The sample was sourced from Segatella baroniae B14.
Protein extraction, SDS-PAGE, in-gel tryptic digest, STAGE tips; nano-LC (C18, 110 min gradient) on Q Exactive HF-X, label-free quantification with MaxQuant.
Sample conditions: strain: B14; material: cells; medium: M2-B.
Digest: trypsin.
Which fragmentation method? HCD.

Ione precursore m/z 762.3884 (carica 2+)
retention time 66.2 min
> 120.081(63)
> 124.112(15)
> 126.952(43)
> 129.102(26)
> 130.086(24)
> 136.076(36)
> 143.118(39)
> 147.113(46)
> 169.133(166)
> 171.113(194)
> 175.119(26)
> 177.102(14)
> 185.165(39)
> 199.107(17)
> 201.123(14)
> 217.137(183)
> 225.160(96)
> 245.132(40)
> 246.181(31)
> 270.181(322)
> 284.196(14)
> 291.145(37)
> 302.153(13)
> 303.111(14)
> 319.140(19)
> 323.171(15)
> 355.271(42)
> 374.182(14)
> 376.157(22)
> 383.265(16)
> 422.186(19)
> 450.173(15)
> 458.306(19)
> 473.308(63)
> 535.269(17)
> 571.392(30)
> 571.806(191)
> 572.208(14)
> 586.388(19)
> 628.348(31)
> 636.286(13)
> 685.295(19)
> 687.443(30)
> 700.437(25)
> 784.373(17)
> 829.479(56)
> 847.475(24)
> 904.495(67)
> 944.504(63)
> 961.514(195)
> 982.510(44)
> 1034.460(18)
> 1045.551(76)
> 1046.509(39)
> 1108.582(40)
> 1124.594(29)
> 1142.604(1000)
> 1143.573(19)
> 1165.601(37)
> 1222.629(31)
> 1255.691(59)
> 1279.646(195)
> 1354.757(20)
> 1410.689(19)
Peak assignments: y1 +K 147.11 | y2 +V 246.18 | y4 +NL 473.31 | y5 +I 586.39 | y6 +T 687.44 | y7 +C(+57.02) 847.48 | y8 +G 904.50 | y9 +G 961.51 | y10 +F 1108.58 | y11 +G 1165.60 | y12 +G 1222.63 | y13 +G 1279.65 | y14 +M 1410.69 | b2 +IM 245.13 | b3 +G 302.15 | y1-H2O 129.10 | y1-NH3 130.09 | a2 217.14 | internal MGGG 303.11 | internal GGGF 319.14 | immonium F 120.08
Rank 1: IMGGGFGGC(+57.02)TINLVK
P(correct): 99%
Lower-ranked matches: n/a
Modified residues: carbamidomethylation on C9
Elemental formula: C66H110N18O19S2
Explained intensity: 28%
Bonds covered: 13 of 14
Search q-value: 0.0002
Source protein: Galactokinase (galK, D8DYQ9)
Organism: Segatella baroniae
Observed mass: 1522.762 Da
Likely co-fragmented peptide: VAVIPTDEEIVIAR (2+), giving b2 171.11 | y1 175.12 | b3 270.18 | b4 383.27 | y4 458.31 | y5 571.39 | y6 700.44 | y7 829.48 | y8 944.50 | y9 1045.55 | y10 1142.60 | y11 1255.69 | y12 1354.76